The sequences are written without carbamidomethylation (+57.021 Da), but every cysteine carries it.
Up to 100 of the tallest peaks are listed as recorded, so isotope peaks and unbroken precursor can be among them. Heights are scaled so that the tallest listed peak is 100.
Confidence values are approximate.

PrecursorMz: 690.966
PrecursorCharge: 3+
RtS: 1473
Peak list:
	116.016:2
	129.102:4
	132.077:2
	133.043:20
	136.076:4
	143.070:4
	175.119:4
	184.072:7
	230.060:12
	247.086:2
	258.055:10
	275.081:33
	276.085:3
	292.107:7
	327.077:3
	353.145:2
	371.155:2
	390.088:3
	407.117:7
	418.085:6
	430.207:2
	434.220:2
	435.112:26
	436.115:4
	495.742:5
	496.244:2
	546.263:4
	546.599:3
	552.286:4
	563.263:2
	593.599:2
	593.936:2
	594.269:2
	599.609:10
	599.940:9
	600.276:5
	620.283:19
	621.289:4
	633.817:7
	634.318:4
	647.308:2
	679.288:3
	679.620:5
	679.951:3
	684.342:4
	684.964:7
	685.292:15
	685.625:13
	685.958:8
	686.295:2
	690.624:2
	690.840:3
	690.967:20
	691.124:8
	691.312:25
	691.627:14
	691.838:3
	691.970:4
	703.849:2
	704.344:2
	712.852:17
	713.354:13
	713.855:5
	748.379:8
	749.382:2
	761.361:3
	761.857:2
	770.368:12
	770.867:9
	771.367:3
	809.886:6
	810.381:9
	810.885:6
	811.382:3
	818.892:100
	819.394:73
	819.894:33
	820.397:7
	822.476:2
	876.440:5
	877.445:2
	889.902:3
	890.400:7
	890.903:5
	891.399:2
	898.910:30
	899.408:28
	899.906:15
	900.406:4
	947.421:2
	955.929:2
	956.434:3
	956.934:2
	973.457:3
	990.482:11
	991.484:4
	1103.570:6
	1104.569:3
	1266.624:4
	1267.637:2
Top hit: CNCPDGTYLNQKGECVR
Confidence: almost certain
Mods: only the fixed ones
Elemental formula: C82H131N27O30S3
Cleavages seen: 15 of 16
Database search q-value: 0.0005
Taxon: Homo sapiens
Assignments: 133.04: a1+, 136.08: imm. Y, 175.12: y1+, 247.09: a2+, 258.06: b2-NH3+, 275.08: b2+, 276.09: b2+ isotope, 371.16: internal-PDGT, 407.12: a3+, 418.09: b3-NH3+, 430.21: y7-NH3++, 434.22: y3+, 435.11: b3+, 436.12: b3+ isotope, 495.74: y8++, 496.24: y8++ isotope, 546.26: y14+++, 546.60: y14+++ isotope, 552.29: y9++, 563.26: y4+, 599.61: y15+++, 599.94: y15+++ isotope, 600.28: y15+++ 2nd isotope, 620.28: y5+, 621.29: y5+ isotope, 633.82: y10++, 634.32: y10++ isotope, 647.31: internal-PDGTYL, 684.34: y11++, 684.96: precursor-H2O+++, 685.29: precursor-NH3+++, 685.63: precursor-NH3+++ isotope, 685.96: precursor-NH3+++ 2nd isotope, 686.30: precursor-NH3+++ 3rd isotope, 690.97: precursor+++, 703.85: y12-H2O++, 704.34: y12-NH3++, 712.85: y12++, 713.35: y12++ isotope, 713.86: y12++ 2nd isotope, 748.38: y6+, 749.38: y6+ isotope, 761.36: y13-H2O++, 761.86: y13-H2O++ isotope, 770.37: y13++, 770.87: y13++ isotope, 771.37: y13++ 2nd isotope, 809.89: y14-H2O++, 810.38: y14-NH3++, 810.89: y14-NH3++ isotope, 811.38: y14-NH3++ 2nd isotope, 818.89: y14++, 819.39: y14++ isotope, 819.89: y14++ 2nd isotope, 820.40: y14++ 3rd isotope, 876.44: y7+, 877.45: y7+ isotope, 889.90: y15-H2O++, 890.40: y15-NH3++, 890.90: y15-NH3++ isotope, 891.40: y15-NH3++ 2nd isotope, 898.91: y15++, 899.41: y15++ isotope, 899.91: y15++ 2nd isotope, 900.41: y15++ 3rd isotope, 947.42: y16-NH3++, 955.93: y16++, 956.43: y16++ isotope, 956.93: y16++ 2nd isotope, 973.46: y8-NH3+, 990.48: y8+, 991.48: y8+ isotope, 1103.57: y9+, 1104.57: y9+ isotope, 1266.62: y10+, 1267.64: y10+ isotope

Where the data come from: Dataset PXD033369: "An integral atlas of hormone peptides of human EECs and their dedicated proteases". organism=Homo sapiens. Experimental condition: genotype: wild type. No digest: the peptides were measured without adding a protease. MS used: Orbitrap Exploris 480.